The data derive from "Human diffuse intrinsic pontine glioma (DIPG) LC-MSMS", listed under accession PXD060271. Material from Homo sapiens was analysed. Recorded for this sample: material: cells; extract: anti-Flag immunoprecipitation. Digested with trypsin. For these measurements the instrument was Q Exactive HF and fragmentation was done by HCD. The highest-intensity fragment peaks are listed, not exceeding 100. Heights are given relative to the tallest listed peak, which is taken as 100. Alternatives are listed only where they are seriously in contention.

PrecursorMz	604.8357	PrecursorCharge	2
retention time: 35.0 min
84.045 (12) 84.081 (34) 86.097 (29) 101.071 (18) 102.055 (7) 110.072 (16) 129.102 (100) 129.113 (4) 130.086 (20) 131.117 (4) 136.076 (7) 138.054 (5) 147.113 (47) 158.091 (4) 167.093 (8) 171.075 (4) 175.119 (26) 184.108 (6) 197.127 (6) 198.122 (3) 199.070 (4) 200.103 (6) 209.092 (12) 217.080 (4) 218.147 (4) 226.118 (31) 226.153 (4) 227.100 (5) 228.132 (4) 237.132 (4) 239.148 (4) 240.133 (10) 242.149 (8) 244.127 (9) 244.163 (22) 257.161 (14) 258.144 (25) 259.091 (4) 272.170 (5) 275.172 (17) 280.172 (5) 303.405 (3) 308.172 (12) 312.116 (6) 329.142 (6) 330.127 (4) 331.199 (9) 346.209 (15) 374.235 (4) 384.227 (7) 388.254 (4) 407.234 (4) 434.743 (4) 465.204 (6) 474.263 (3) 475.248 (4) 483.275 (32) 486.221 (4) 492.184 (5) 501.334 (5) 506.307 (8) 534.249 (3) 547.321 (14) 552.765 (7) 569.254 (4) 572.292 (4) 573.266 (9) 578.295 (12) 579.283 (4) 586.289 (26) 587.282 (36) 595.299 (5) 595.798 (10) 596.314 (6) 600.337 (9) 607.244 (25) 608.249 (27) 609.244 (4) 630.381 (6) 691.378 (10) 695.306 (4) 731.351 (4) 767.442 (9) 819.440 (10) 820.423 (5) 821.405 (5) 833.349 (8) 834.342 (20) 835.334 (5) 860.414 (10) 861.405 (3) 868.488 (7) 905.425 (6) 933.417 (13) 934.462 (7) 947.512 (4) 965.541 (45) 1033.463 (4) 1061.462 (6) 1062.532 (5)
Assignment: DKPTHEILQK
Probability: 99%
Mods: none; Chemical formula: C53H89N15O17; Theoretical neutral mass: 1207.6561 Da; Bond coverage: 9 of 9; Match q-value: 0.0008; From protein: Phosphorylase b kinase regulatory subunit beta (PHKB, Q93100); Position in protein: 721-730; Species: Homo sapiens; Stretches of unproven order: none
Identified fragments: y1-H2O (129.102); y1 (147.113); y8 (965.541); imm(K-NH3) (84.081); y8++ (483.275); b2-H2O (226.118); imm(L/I) (86.097); y2-NH3 (258.144); y1-NH3 (130.086); imm(Q) (101.071); y2 (275.172); imm(H) (110.072); y2-H2O (257.161); y9++ (547.321); imm(E-H2O) (84.045); int. PTHEI (578.295); int. PTHEIL (691.378); y6 (767.442); b2 (244.127); y7 (868.488); imm(E) (102.055); y6++ (384.227); precursor-NH3++ (596.314); y5 (630.381); y4 (501.334); b7 (821.405); b2-NH3 (227.100); b5 (579.283); y3 (388.254); y7++ (434.743); y8-H2O++ (474.263)